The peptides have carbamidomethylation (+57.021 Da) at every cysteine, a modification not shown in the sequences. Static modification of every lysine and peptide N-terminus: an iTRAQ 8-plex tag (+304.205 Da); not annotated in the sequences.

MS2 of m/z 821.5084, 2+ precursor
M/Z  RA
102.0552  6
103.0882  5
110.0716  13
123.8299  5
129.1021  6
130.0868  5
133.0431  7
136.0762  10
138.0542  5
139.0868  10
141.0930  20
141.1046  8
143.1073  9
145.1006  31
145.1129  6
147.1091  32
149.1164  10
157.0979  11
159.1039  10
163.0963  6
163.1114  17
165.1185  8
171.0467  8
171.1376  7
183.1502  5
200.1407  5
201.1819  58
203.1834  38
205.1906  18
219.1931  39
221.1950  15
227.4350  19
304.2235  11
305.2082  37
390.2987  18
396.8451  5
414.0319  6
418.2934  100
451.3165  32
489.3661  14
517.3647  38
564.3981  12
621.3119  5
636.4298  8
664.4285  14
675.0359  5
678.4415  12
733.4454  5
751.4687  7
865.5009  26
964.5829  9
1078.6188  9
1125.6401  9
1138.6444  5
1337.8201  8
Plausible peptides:
* LVFSNVNLK - secure, 99%
Modifications: only the fixed ones | Mass error: -3.2 ppm | Bonds covered: 8 of 8 | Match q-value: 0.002 | Measured neutral mass: 1641.002 Da | Order taken from the database: none
Ions assigned: 305.2082: whole tag, 390.2987: a(1), 418.2934: b(1), 451.3165: y(1), 489.3661: a(2), 517.3647: b(2), 564.3981: y(2), 636.4298: a(3), 664.4285: b(3), 678.4415: y(3), 733.4454: b(4)-H2O, 751.4687: b(4), 865.5009: b(5), 964.5829: b(6), 1078.6188: b(7), 1125.6401: y(7)

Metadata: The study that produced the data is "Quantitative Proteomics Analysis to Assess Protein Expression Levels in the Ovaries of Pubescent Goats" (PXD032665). Sample source (organism): Capra hircus. Sample details: strain: Anhui white goat; material: ovary; itraq mix: prepubertal and pubertal ovaries. Protease used: trypsin. Measurements were performed with Q Exactive HF as the instrument.